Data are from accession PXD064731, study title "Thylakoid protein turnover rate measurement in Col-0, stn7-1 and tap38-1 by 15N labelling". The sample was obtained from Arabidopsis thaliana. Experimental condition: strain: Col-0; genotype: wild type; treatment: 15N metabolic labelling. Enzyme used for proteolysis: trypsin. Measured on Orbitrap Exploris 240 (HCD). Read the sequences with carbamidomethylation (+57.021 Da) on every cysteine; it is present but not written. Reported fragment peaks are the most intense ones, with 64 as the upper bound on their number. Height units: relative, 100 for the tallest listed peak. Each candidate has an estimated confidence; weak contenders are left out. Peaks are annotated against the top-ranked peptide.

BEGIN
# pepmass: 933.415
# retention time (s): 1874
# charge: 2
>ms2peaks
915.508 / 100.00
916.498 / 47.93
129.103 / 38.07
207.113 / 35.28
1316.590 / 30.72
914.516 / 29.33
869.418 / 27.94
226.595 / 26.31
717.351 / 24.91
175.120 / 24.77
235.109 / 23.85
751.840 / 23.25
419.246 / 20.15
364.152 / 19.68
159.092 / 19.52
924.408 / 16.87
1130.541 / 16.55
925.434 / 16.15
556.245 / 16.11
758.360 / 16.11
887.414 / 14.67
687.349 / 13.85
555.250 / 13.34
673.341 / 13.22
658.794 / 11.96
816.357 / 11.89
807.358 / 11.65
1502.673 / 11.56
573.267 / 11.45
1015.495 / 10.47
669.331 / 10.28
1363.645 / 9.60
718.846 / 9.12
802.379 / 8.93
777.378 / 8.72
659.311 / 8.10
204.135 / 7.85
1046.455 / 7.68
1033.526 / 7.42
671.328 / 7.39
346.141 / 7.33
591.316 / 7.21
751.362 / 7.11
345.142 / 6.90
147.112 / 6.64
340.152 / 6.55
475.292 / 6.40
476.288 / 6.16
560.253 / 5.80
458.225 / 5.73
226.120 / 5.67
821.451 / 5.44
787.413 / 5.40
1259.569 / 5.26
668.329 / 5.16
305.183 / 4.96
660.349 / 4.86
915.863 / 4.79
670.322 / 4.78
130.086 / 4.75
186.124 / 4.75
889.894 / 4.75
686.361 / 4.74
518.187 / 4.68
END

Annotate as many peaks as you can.
159.092 Imm-W, 175.120 y1+, 207.113 a2+, 235.109 b2+, 346.141 b3-H2O+, 364.152 b3+, 419.246 y3+, 658.794 y11++, 671.328 y5+, 751.840 y12++, 758.360 y6+, 807.358 y13-H2O++, 816.357 y13++, 887.414 y7+, 889.894 y14++, 924.408 prec-H2O++, 1015.495 y8+, 1130.541 y9+, 1259.569 y10+, 1316.590 y11+, 1502.673 y12+

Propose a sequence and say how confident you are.
SFEWGEDKESHDMLR
Probability correct: 0.99

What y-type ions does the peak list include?
y1, y3, y5, y6, y7, y8, y9, y10, y11, y12, y13 and y14.

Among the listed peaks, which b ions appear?
b2 and b3.

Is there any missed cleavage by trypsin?
The sequence shows 1: after K8.

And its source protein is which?
Stress-response A/B barrel domain-containing protein At5g22580 (At5g22580, Q9FK81), residues 39 to 53.